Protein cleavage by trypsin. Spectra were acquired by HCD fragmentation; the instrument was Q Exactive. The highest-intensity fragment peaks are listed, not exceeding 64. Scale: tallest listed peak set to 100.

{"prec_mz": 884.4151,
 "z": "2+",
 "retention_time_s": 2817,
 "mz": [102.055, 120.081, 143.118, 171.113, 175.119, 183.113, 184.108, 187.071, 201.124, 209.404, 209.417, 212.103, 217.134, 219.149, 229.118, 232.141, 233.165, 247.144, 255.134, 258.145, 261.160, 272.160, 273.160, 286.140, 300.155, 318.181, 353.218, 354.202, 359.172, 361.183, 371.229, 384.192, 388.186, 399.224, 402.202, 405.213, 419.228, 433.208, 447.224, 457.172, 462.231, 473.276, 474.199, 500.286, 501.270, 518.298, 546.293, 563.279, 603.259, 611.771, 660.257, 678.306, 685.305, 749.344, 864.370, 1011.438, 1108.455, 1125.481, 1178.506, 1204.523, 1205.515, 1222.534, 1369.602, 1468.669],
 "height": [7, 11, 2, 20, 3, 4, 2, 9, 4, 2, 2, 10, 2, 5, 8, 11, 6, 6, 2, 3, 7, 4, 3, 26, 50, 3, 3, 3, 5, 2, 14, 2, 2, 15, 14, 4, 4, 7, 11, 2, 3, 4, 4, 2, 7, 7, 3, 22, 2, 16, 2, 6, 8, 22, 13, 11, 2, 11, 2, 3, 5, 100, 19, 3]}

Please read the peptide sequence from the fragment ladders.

Precursor (2+) at m/z 884.4151: neutral mass 1766.816 Da.

From the C-terminus, the y series, with water plus one proton (19.018) as its origin:
y1 175.119: +156.101 = R
y2 232.141: +57.022 = G
y3 361.183: +129.042 = E
y4 462.231: +101.048 = T
y5 563.279: +101.048 = T
y6 678.306: +115.027 = D
y7 749.344: +71.038 = A
y8 864.370: +115.026 = D
y9 1011.438: +147.068 = F
y10 1125.481: +114.043 = N
y11 1222.534: +97.053 = P
y12 1369.602: +147.068 = F
y13 1468.669: +99.067 = V
Going from the last y ion to the whole peptide (MH+): 299.15 = a gap that may be L/I + W (this step gives no order)

Reading from the N-terminal end, the b series starts at a proton (1.007):
b2 171.113: +170.106 = a gap that may be A + V, or G + L/I (this step gives no order)
b3 300.155: +129.042 = E
b4 399.224: +99.069 = V
b5 546.293: +147.069 = F

Result: [170.106 Da]EVFPNFDADTTEGR, incomplete where a mass is shown.

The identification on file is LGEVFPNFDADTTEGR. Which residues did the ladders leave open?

170.106 Da is LG, whose residues add up to 170.106.
Total: 1766.811 Da calculated, 1766.816 Da from the precursor.

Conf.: almost certain
Ion assignments: {"y11": 1222.534, "b3": 300.155, "internal GEV": 286.140, "y5": 563.279, "y7": 749.344, "b2": 171.113, "y12": 1369.602, "y11^2": 611.771, "b4": 399.224, "a4": 371.229, "y8": 864.370, "y10": 1125.481, "y9": 1011.438, "y2": 232.141, "immonium F": 120.081, "internal PN": 212.103, "internal GE": 187.071, "internal EV": 229.118, "y12^2": 685.305, "immonium E": 102.055, "internal GEVF": 433.208, "a5": 518.298, "internal VF": 247.144, "y6": 678.306, "internal VF-28": 219.149, "y11-17": 1205.515, "internal FPN": 359.172, "a3": 272.160, "internal EV-28": 201.124, "internal PNFD": 474.199, "y11-18": 1204.523, "y1": 175.119, "y4": 462.231, "b5": 546.293, "y13": 1468.669, "y3": 361.183, "y11-17^2": 603.259, "a2": 143.118, "y10-17": 1108.455, "internal PN-28": 184.108}